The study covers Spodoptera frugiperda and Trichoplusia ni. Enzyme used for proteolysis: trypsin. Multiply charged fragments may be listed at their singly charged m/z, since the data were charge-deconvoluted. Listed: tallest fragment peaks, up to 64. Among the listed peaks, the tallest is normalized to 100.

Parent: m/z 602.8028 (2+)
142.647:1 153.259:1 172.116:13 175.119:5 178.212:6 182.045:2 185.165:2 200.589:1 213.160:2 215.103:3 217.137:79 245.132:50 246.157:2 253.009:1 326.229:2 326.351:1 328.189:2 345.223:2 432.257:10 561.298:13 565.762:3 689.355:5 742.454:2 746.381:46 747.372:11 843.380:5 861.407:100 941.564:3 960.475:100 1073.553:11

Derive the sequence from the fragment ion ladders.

With a charge of 2+, the precursor at m/z 602.8028 amounts to 1203.591 Da as a neutral molecule.

Here is the y series, read from the C-terminus and starting from water plus a proton (19.018):
y1 175.119: +156.101 = R
y2 246.157: +71.038 = A
y3 345.223: +99.066 = V
y4 432.257: +87.034 = S
y5 561.298: +129.041 = E
y6 689.355: +128.057 = Q
y7 746.381: +57.026 = G
y8 861.407: +115.026 = D
y9 960.475: +99.068 = V
y10 1073.553: +113.078 = L/I
Mass difference, last y ion to MH+: 131.05 = M

Peptide matched to the spectrum: MLVDGQESVAR, computed mass 1203.592 Da. These steps cannot tell L from I.

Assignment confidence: almost certain, 99%
Interpreted peaks:
- 175.12: y_1
- 185.17: int. LV-CO
- 213.16: int. LV
- 215.10: int. VD
- 217.14: a_2
- 245.13: b_2
- 246.16: y_2
- 328.19: int. LVD
- 345.22: y_3
- 432.26: y_4
- 561.30: y_5
- 689.36: y_6
- 746.38: y_7
- 861.41: y_8
- 960.48: y_9
- 1073.55: y_10